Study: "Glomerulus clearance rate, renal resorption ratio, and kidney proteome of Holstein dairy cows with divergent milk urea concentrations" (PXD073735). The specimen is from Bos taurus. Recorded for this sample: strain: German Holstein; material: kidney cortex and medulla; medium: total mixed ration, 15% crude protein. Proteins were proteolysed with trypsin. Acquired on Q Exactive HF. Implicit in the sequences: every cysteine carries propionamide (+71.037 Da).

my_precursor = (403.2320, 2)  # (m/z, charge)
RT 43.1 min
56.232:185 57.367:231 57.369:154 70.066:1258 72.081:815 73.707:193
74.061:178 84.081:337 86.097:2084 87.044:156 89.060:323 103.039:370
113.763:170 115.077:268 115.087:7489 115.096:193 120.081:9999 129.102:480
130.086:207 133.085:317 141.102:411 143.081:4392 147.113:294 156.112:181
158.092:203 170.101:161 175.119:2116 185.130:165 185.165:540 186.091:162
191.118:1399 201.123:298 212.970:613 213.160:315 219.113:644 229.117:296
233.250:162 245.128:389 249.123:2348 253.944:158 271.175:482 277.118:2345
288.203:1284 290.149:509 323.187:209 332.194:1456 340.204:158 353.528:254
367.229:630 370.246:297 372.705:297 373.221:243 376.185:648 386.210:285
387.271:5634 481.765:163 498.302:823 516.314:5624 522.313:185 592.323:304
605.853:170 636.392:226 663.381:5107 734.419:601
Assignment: AAFEVIR
Confidence: very high
Could also be: nothing close
Modifications: none; Calculated mass: 804.4494 Da; Precursor mass error: +0.1 ppm; Explained intensity: 84%; Backbone bonds with an ion: 6 of 6; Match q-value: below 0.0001
Peaks accounted for:
mz,ion
175.12,y1
288.20,y2
387.27,y3
516.31,y4
663.38,y5
332.19,y5^2
734.42,y6
143.08,b2
290.15,b3
158.09,y1-NH3
271.18,y2-NH3
370.25,y3-NH3
498.30,y4-H2O
323.19,y5-H2O^2
115.09,a2
185.17,internal VI-CO
191.12,internal AF-CO
201.12,internal EV-CO
213.16,internal VI
219.11,internal AF
229.12,internal EV
249.12,internal FE-CO
277.12,internal FE
376.19,internal FEV
72.08,immonium V
86.10,immonium L/I
120.08,immonium F